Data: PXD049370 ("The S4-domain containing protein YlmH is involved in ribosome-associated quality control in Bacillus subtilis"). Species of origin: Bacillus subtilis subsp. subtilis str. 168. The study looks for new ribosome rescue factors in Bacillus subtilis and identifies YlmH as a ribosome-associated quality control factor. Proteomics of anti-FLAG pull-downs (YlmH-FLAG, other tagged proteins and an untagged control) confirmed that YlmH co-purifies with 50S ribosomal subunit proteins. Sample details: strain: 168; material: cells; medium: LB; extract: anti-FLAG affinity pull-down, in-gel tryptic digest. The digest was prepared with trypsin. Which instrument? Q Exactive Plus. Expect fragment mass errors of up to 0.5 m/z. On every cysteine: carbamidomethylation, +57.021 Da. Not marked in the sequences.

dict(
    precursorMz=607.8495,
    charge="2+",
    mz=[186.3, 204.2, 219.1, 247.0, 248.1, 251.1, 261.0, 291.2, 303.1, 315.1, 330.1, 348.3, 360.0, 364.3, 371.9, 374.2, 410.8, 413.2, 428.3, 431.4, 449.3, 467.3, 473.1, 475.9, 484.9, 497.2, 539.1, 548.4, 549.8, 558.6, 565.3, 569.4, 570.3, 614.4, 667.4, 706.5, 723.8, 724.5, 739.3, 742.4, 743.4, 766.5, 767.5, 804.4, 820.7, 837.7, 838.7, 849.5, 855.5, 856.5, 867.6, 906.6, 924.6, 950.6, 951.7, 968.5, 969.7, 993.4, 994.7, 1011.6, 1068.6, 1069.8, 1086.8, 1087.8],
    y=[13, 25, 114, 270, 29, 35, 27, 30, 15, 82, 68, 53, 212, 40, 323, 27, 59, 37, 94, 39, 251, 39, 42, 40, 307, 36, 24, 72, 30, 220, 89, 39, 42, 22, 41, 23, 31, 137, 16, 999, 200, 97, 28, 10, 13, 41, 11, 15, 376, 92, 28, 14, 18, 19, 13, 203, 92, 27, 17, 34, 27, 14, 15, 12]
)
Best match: VFLLHGVTGSGK - almost certain, 99%
Mods: none
Calculated mass: 1213.6819 Da
Precursor mass error: +2.1 ppm
Intensity explained: 80%
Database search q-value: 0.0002
Source protein: Replication restart protein PriA (priA, P94461)
Position in protein: 290-301
Organism: Bacillus subtilis
Measured neutral mass: 1213.684 Da
Order not fixed by the main ion series: H5-G6
Peak annotations:
742.4	y8
855.5	y9
371.9	y8^2
484.9	y10^2
247.0	b2
449.3	y5
558.6	y11^2
360.0	b3
968.5	y10
743.4	y8 isotope
724.5	y8-H2O
219.1	a2
766.5	b7
428.3	y9^2
969.7	y10 isotope
856.5	y9 isotope
548.4	y6
348.3	y4
473.1	b4
667.4	b6
1011.6	b10
291.2	y3
867.6	b8
767.5	b7 isotope
1068.6	b11
993.4	b10-H2O
204.2	y2
924.6	b9
1069.8	b11 isotope